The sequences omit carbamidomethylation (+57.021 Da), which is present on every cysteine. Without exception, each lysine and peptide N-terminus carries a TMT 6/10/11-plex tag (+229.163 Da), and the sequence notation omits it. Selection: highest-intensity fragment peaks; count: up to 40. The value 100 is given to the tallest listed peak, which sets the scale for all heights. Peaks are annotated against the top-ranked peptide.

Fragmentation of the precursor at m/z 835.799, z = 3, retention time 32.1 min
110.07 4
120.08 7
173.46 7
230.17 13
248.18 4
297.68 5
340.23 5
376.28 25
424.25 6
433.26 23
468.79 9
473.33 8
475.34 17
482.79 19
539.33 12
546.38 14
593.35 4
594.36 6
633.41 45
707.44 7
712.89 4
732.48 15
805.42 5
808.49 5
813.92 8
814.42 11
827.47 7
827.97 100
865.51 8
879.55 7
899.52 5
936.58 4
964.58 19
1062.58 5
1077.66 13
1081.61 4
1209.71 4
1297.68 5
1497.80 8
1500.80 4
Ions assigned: [(376.28, "y1"), (475.34, "y2"), (546.38, "y3"), (633.41, "y4"), (732.48, "y5"), (879.55, "y6"), (1081.61, "y8"), (1297.68, "y10"), (594.36, "b3"), (297.68, "b3++"), (707.44, "b4"), (808.49, "b5"), (865.51, "b6"), (433.26, "b6++"), (964.58, "b7"), (482.79, "b7++"), (1077.66, "b8"), (539.33, "b8++"), (712.89, "b11++"), (813.92, "b13++"), (424.25, "b6-H2O++"), (936.58, "a7"), (110.07, "imm H"), (120.08, "imm F"), (230.17, "tag ion"), (814.42, "b13++ isotope")]
Best hit: LHNITGVLMTDSDFVSAVK
Match probability: 0.99
Matched intensity: 64%
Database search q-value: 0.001
Protein: A-kinase anchor protein 4 (AKAP4, Q5JQC9)
Residues: 390-408
Species: Homo sapiens
Stretches of unproven order: L1-N3, T10-D11, S12-D13

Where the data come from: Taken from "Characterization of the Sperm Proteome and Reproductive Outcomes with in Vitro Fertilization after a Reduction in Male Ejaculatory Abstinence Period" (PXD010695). In terms of species, the sample is from Homo sapiens. Protease: trypsin. Instrument: Orbitrap Fusion (fragmentation by HCD).